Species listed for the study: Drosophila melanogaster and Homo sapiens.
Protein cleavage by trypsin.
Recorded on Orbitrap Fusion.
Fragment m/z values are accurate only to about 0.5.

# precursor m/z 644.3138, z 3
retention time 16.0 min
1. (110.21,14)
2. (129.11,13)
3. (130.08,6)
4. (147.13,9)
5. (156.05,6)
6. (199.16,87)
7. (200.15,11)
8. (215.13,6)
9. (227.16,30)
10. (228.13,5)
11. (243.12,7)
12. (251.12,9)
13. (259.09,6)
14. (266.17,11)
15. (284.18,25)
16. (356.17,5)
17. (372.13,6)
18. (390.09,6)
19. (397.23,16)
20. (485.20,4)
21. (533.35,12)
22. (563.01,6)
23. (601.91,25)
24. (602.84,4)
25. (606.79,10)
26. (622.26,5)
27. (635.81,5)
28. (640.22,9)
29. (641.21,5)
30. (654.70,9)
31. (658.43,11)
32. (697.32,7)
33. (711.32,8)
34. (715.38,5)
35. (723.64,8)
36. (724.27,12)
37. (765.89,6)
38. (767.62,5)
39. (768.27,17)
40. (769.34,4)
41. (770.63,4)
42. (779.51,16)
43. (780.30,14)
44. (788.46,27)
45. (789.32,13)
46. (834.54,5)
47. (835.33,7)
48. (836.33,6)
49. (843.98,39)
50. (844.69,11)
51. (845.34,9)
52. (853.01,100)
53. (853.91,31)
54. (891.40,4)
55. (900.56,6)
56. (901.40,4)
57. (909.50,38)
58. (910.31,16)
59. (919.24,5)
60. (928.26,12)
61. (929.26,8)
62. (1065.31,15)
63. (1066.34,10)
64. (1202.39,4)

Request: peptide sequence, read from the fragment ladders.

For precursor m/z 644.3138 and charge 3+: neutral mass 1929.920 Da.

y ions in order from the C-terminus, measured from water plus a proton (19.018):
y1 147.13: +128.11 = K/Q
y2 284.18: +137.05 = H
y3 397.23: +113.05 = L/I
y 697.32: +300.09 = tentatively H + Y, or N + W, order unknown
y 768.27: +70.95 = A
y 928.26: +159.99 = C(+57.02)
y 1065.31: +137.05 = H
y 1202.39: +137.08 = H
Gap from the last y ion to MH+: 728.54 = an unassigned stretch

b ladder as read from the N-terminus, with a proton (1.007) as the base:
b2 227.16: +226.15 = tentatively E + P, or L/I + L/I, order unknown
b3 356.17: +129.01 = E
b4 485.20: +129.03 = E

Given the precursor mass, the b ion at 485.20 and the y ion at 1202.39 break bonds that are 244.34 apart: tentatively D + E, or F + P, or L/I + M, or M(+15.99) + P, order unknown

Result: <226.15>EE<244.34>HHC(cam)A<300.09>LH(K/Q), incomplete where a mass is shown. Read L as L or I.

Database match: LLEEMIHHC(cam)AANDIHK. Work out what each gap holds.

LL accounts for the 226.15 gap (calc. 226.168).
MI accounts for the 244.34 gap (calc. 244.125).
AND accounts for the 300.09 gap (calc. 300.107).
Total: 1929.919 Da calculated, 1929.920 Da from the precursor.

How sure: very strong, 99%
Marked peaks: 110.21: imm(H), 129.11: y1-18, 147.13: y1, 199.16: a2, 227.16: b2, 266.17: y2-18, 284.18: y2, 356.17: b3, 397.23: y3, 485.20: b4, 533.35: y9^2, 601.91: y10^2, 606.79: y15^3, 658.43: y11^2, 697.32: y6, 711.32: b6-18, 724.27: y12^2, 768.27: y7, 769.34: y7+i, 779.51: y13-18^2, 788.46: y13^2, 843.98: y14-18^2, 853.01: y14^2, 909.50: y15^2, 928.26: y8, 929.26: y8+i, 1065.31: y9, 1066.34: y9+i, 1202.39: y10